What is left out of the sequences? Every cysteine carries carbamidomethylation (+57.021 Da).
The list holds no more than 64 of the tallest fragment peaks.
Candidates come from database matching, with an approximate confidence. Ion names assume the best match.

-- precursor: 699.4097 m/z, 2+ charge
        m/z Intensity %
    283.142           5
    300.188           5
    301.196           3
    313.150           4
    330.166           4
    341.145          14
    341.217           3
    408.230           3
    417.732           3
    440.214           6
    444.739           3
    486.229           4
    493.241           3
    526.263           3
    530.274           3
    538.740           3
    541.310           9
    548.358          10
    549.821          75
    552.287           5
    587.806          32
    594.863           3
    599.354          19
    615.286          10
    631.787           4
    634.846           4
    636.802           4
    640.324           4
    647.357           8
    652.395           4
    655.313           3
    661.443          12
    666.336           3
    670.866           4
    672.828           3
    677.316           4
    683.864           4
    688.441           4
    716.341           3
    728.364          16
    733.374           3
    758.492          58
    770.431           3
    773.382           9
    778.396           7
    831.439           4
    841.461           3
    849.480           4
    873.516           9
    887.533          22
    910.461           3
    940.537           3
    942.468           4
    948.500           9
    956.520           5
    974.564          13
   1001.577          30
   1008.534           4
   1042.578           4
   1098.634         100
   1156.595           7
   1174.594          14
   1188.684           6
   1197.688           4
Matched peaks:
548.36: y4
661.44: y5 +I
758.49: y6 +P
887.53: y7 +E
1001.58: y8 +N
1098.63: y9 +P
549.82: y9++
1197.69: y10 +V
599.35: y10++
300.19: b3 +SIV
640.32: b6 +PNE
541.31: y9-NH3++
341.15: int PNE
440.21: int VPNE
Top hit: SIVPNEPILFIR
Confidence: firm
Modifications: none | Elemental formula: C66H108N16O17 | Calculated monoisotopic mass: 1396.8078 Da | Order not fixed by the main ion series: S1-I2, L9-R12

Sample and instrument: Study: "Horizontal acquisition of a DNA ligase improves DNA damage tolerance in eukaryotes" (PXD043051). In terms of species, the sample is from Adineta vaga. Conditions of this sample: material: whole animal soluble protein extract. Digestion of the proteins employed trypsin. Instrument | timsTOF Pro.